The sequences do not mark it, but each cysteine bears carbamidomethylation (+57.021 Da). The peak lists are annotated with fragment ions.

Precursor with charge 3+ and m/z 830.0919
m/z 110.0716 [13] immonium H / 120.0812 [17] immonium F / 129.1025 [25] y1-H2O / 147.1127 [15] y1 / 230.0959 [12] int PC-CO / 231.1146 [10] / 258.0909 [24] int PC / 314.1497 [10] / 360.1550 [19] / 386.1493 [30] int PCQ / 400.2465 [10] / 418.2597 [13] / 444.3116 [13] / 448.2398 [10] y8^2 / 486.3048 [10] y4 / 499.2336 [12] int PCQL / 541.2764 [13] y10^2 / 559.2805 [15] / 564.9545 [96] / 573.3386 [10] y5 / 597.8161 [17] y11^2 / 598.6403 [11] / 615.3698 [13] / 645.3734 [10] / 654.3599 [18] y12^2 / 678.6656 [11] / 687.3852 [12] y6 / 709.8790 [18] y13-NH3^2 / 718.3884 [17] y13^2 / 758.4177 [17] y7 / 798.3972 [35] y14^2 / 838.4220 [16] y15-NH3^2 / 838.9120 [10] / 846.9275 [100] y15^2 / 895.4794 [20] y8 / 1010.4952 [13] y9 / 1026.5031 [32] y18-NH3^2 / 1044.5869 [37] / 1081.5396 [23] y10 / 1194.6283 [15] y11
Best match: AYGKQFTPCQLLADHANSPNKK [probable]
Modified residues: only the fixed ones
Formula: C109H170N32O33S
Calculated monoisotopic mass: 2487.2329 Da
Error: +8.4 ppm
Order taken from the database: A1-T7, P19-K21

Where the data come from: The origin of the sample is Homo sapiens. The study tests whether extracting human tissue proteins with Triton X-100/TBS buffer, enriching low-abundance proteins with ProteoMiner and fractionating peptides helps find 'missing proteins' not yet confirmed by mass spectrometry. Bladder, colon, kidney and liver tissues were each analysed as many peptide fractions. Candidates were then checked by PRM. Method used for fragmentation: HCD.